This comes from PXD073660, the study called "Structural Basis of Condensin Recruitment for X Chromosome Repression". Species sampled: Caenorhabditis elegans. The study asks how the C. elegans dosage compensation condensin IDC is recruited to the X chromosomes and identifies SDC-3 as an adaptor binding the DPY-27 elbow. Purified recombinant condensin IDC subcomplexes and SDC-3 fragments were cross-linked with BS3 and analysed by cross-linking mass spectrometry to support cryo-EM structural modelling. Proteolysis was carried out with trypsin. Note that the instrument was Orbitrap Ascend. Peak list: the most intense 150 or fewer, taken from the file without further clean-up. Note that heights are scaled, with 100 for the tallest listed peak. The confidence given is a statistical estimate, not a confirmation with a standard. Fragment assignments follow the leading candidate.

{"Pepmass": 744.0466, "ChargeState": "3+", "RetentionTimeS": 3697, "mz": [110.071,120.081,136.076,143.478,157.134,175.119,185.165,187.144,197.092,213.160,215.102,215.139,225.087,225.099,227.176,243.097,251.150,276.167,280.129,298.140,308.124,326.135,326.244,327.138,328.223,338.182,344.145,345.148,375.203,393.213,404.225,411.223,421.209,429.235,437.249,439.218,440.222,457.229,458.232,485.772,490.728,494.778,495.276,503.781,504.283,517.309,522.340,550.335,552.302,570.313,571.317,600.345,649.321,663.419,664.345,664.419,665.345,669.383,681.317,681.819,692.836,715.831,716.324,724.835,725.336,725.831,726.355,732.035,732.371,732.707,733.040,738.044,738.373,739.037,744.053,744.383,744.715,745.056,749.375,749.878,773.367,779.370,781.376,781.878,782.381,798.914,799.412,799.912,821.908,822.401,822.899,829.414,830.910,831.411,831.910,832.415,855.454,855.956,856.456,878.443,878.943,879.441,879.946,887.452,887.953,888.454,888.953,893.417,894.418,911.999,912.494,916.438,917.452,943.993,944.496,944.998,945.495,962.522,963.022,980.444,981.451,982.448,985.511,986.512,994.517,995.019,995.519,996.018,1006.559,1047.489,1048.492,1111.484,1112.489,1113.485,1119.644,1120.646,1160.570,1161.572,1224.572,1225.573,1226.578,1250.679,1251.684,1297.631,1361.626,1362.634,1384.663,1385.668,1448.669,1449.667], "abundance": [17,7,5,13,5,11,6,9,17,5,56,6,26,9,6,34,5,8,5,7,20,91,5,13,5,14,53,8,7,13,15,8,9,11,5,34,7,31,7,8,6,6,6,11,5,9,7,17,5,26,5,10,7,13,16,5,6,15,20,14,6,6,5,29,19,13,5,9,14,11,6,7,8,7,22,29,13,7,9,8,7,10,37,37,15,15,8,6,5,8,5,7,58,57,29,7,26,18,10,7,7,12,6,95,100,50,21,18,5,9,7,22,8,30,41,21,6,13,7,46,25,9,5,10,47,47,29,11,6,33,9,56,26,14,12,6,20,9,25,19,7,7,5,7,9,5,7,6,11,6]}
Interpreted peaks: 110.07: imm(H), 175.12: y1, 185.17: internal-LV-CO, 187.14: internal-TI-CO, 213.16: internal-LV, 215.10: a2, 215.14: internal-TI, 225.09: b2-H2O, 225.10: internal-SH, 227.18: internal-IL, 243.10: b2, 251.15: internal-HL, 276.17: y2, 326.14: b3-H2O, 326.24: internal-ILV, 327.14: b3-H2O isotope, 328.22: internal-TIL, 338.18: internal-LSH, 344.15: b3, 345.15: b3 isotope, 404.23: y3, 429.24: a4, 437.25: internal-VLSH, 439.22: b4-H2O, 440.22: b4-H2O isotope, 457.23: b4, 458.23: b4 isotope, 490.73: y8++, 494.78: b9-H2O++, 495.28: b9-H2O++ isotope, 503.78: b9++, 504.28: b9++ isotope, 517.31: y4, 552.30: b5-H2O, 570.31: b5, 571.32: b5 isotope, 600.35: y5-CH4SO, 649.32: y11-CH4SO++, 664.35: y5, 665.35: y5 isotope, 669.38: b6, 681.32: y11++, 681.82: y11++ isotope, 692.84: y12-CH4SO++, 715.83: y12-H2O++, 716.32: y12-NH3++, 724.84: y12++, 725.34: y12++ isotope, 725.83: y12++ 2nd isotope, 738.04: parent-H2O+++, 738.37: parent-H2O+++ isotope, 749.38: y13-CH4SO++, 749.88: y13-CH4SO++ isotope, 779.37: y6, 781.38: y13++, 781.88: y13++ isotope, 782.38: y13++ 2nd isotope, 798.91: y14-CH4SO++, 799.41: y14-CH4SO++ isotope, 799.91: y14-CH4SO++ 2nd isotope, 821.91: y14-H2O++, 822.40: y14-NH3++, 822.90: y14-NH3++ isotope, 829.41: y7-CH4SO, 830.91: y14++, 831.41: y14++ isotope, 831.91: y14++ 2nd isotope, 832.42: y14++ 3rd isotope, 855.45: y15-CH4SO++, 855.96: y15-CH4SO++ isotope, 856.46: y15-CH4SO++ 2nd isotope, 878.44: y15-H2O++, 878.94: y15-H2O++ isotope, 879.44: y15-H2O++ 2nd isotope, 879.95: y15-H2O++ 3rd isotope, 887.45: y15++, 887.95: y15++ isotope, 888.45: y15++ 2nd isotope, 888.95: y15++ 3rd isotope, 893.42: y7, 894.42: y7 isotope, 912.00: y16-CH4SO++, 912.49: y16-CH4SO++ isotope, 943.99: y16++, 944.50: y16++ isotope, 945.00: y16++ 2nd isotope, 945.50: y16++ 3rd isotope, 962.52: y17-CH4SO++, 963.02: y17-CH4SO++ isotope, 980.44: y8, 981.45: y8 isotope, 982.45: y8 2nd isotope, 985.51: y17-H2O++, 994.52: y17++, 995.02: y17++ isotope, 995.52: y17++ 2nd isotope, 996.02: y17++ 3rd isotope, 1006.56: b9, 1047.49: y9-CH4SO, 1048.49: y9-CH4SO isotope, 1111.48: y9, 1112.49: y9 isotope, 1113.49: y9 2nd isotope, 1119.64: b10, 1120.65: b10 isotope, 1160.57: y10-CH4SO, 1161.57: y10-CH4SO isotope, 1224.57: y10, 1225.57: y10 isotope, 1226.58: y10 2nd isotope, 1250.68: b11, 1251.68: b11 isotope, 1297.63: y11-CH4SO, 1361.63: y11, 1362.63: y11 isotope, 1384.66: y12-CH4SO, 1385.67: y12-CH4SO isotope, 1448.67: y12, 1449.67: y12 isotope
Rank 1: (+26.02)-ESTILVLSHLMSNDM(+15.99)IQTR (prob. 85%)
Precursor error: +2.1 ppm
Explained intensity: 86%
Cleavages seen: 17 of 18
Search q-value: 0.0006
From protein: Condensin complex subunit 1 (dpy-28, Q9U2M1)
Protein's organism: Caenorhabditis elegans
Measured neutral mass: 2229.118 Da